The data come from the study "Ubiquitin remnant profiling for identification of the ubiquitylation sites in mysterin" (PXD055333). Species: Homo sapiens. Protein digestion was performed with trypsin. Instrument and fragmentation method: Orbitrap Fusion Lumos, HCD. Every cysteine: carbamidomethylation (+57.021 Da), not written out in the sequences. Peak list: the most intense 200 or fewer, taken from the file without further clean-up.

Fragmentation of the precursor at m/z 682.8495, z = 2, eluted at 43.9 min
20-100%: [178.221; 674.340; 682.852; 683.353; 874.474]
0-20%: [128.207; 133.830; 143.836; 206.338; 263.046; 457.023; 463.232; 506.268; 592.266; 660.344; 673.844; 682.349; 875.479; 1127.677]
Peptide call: (pyro)-QIEHTLNEK(gg)R (high)
Modified residues: cyclisation to pyroglutamate on the N-terminus and a diglycine remnant of ubiquitin on K9 | Elemental formula: C57H93N19O20 | Calculated monoisotopic mass: 1363.6844 Da | Mass error: +0.0 ppm | Matched intensity: 62% | Backbone bonds with an ion: 4 of 9 | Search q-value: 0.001 | Observed mass: 1363.684 Da | Order not fixed by the main ion series: Q1-E3, N7-R10
Ions assigned: y4 at 660.344; y6 at 874.474; y7^2+ at 506.268; b5 at 592.266; precursor-18^2+ at 673.844; precursor-17^2+ at 674.340; precursor^2+ at 682.852; precursor^2+ iso1 at 683.353; y6 iso1 at 875.479